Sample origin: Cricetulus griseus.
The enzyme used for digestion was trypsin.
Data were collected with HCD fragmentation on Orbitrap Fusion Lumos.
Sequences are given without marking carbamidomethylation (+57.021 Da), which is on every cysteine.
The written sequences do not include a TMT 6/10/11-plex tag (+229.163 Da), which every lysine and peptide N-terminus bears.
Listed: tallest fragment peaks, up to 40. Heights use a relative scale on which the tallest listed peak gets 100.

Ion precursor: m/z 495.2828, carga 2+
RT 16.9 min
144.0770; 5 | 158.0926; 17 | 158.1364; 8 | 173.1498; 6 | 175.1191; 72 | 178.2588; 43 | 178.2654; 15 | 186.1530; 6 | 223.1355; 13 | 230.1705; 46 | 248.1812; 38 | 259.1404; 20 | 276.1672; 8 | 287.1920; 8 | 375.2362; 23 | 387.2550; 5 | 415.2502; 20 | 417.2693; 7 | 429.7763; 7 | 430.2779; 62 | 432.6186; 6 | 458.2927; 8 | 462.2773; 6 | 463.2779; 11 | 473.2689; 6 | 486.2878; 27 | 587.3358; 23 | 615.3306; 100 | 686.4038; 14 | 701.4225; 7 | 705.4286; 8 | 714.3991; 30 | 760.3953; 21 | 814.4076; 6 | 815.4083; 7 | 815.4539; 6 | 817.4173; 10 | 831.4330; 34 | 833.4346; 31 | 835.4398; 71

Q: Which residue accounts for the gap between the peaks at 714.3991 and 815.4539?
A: It works out to 101.0548, which fits threonine (T) (residue mass 101.0477).

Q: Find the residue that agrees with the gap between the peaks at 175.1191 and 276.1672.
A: The interval measures 101.0481 and matches threonine (T), residue mass 101.0477.

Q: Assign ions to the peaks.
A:
y1 +R 175.1191
y2 +T 276.1672
y3 +V 375.2362
b1 +G 287.1920
b2 +Q 415.2502
b3 +A 486.2878
b4 +E 615.3306
b5 +V 714.3991
b6 +T 815.4539
y1-NH3 158.0926
y2-NH3 259.1404
a2 387.2550
a3 458.2927
a4 587.3358
a5 686.4038
tag ion 230.1705

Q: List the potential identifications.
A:
#1 GQAEVTR, probability 99%

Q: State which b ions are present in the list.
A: b1, b2, b3, b4, b5 and b6.

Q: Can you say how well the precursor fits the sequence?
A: The calculated value is m/z 495.2825, and the resulting error is +0.6 ppm.